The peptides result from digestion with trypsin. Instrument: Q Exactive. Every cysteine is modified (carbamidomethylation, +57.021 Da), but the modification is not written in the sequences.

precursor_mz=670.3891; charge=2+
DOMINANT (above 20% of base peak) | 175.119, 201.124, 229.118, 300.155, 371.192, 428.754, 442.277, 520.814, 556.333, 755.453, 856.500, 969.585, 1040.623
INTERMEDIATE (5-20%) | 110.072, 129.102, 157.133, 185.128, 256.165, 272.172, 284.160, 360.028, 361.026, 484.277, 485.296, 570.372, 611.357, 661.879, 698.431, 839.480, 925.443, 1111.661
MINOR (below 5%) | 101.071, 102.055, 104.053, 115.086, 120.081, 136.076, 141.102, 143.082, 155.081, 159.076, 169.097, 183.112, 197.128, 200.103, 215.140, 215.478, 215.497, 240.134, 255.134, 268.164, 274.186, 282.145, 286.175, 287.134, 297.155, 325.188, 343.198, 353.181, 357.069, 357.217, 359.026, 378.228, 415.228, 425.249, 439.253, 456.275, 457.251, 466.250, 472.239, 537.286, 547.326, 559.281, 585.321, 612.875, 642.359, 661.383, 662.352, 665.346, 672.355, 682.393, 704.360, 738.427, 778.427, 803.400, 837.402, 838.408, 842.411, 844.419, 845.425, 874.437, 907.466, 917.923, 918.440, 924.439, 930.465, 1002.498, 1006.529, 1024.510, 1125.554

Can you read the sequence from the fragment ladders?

Converting the precursor at m/z 670.3891 (2+) to neutral mass gives 1338.764 Da.

Series: y; read from: C-terminus; start: water plus a proton (19.018):
y1 175.119: +156.101 = R
y2 274.186: +99.067 = V
y4 442.277: +168.091 = perhaps A + P (order unknown)
y5 570.372: +128.095 = K
y6 698.431: +128.059 = Q
y7 755.453: +57.022 = G
y8 856.500: +101.047 = T
y9 969.585: +113.085 = L/I
y10 1040.623: +71.038 = A
y11 1111.661: +71.038 = A
What remains between the final y ion and the whole peptide (MH+)? 228.11 = perhaps D + L/I, or E + V, or M + P (order unknown)

The b-ion series, read from the N-terminus, with a start of 1.007 (one proton):
b2 229.118: +228.111 = perhaps D + L/I, or E + V, or M + P (order unknown)
b3 300.155: +71.037 = A
b4 371.192: +71.037 = A
b5 484.277: +113.085 = L/I
b6 585.321: +101.044 = T

Combined: <gap 228.111>AALTGQK<gap 168.091>VR. These steps give only the mass of each gap. L stands for leucine or isoleucine, which have the same mass.

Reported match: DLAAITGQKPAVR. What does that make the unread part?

DL accounts for the 228.111 gap (calc. 228.111).
PA accounts for the 168.091 gap (calc. 168.090).
The whole peptide comes to 1338.762 Da, against 1338.764 measured.

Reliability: 99%
Marked peaks: y1+ = 175.12; y2+ = 274.19; y4+ = 442.28; y5+ = 570.37; y6+ = 698.43; y7+ = 755.45; y7++ = 378.23; y8+ = 856.50; y8++ = 428.75; y9+ = 969.59; y9++ = 485.30; y10+ = 1040.62; y10++ = 520.81; y11+ = 1111.66; y11++ = 556.33; y12++ = 612.88; b2+ = 229.12; b3+ = 300.16; b4+ = 371.19; b5+ = 484.28; b6+ = 585.32; y4-NH3+ = 425.25; y7-NH3+ = 738.43; y8-NH3+ = 839.48; y11-H2O++ = 547.33; b3-H2O+ = 282.15; b4-H2O+ = 353.18; a2+ = 201.12; a4+ = 343.20; parent-H2O++ = 661.38; parent-NH3++ = 661.88; internal-AA-CO = 115.09; internal-PA-CO = 141.10; internal-AA = 143.08; internal-LA-CO = 157.13; internal-TG = 159.08; internal-PA = 169.10; internal-LA = 185.13; internal-IT-H2O = 197.13; internal-IT = 215.14; internal-LAA = 256.17; internal-PAV = 268.16; internal-AIT = 286.18; internal-TGQ = 287.13; internal-TGQK = 415.23; imm Q = 101.07